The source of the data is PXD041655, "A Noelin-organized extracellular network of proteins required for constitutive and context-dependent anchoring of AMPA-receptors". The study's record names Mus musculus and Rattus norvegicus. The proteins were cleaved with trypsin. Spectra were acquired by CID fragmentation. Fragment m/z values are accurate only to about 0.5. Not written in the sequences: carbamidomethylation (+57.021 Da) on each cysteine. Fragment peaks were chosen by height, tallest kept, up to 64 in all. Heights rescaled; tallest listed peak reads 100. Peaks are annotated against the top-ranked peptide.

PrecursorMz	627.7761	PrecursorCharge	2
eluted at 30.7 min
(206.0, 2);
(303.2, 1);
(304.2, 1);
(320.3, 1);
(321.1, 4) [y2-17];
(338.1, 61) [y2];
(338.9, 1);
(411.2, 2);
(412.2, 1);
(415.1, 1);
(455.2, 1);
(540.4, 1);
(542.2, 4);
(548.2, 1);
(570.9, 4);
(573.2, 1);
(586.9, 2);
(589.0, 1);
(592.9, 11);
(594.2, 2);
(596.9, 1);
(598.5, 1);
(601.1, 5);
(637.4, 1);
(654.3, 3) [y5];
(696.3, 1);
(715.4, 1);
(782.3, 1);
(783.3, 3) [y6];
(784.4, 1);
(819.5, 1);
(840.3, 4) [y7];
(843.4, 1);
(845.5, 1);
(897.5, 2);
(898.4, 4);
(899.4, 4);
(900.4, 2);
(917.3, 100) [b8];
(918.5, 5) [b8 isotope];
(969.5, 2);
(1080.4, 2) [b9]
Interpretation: [Gln->pyro-Glu]-QFRGENSDYR
ID confidence: confident
PTMs: cyclisation to pyroglutamate on the N-terminus | Chemical formula: C53H75N17O19 | Mass error: -3.9 ppm | Matched intensity: 72% | Backbone bonds with an ion: 5 of 9 | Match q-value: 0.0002 | Organism: Mus musculus | Observed mass: 1253.538 Da